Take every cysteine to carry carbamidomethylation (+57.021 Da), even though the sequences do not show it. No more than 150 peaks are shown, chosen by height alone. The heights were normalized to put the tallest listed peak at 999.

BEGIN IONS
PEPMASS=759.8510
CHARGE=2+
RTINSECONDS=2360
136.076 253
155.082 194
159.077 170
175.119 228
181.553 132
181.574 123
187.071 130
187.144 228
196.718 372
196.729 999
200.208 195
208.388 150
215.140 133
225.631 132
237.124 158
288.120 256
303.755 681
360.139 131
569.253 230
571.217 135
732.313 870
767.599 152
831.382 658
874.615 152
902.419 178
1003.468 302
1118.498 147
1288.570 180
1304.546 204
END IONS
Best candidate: LTGEDTAVYYCAR [99%]
PTMs: only the fixed ones | Theoretical neutral mass: 1517.6820 Da | Precursor mass error: +3.6 ppm | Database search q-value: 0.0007 | Stretches of unproven order: L1-T2, G3-E4, Y10-A12
Assignments:
732.313 y5
831.382 y6
1003.468 y8
288.120 int. TGE
136.076 immonium Y
569.253 y4
187.144 a2
175.119 y1
1304.546 y11
902.419 y7
159.077 int. TG
1118.498 y9
215.140 b2
187.071 int. GE

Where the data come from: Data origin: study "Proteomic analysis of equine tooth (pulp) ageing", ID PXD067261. The material is from Equus caballus. Conditions of this sample: material: dental pulp of cheek tooth; extract: guanidine hydrochloride extract. The proteins were cleaved with trypsin. The experiment used Q Exactive HF as its mass spectrometer.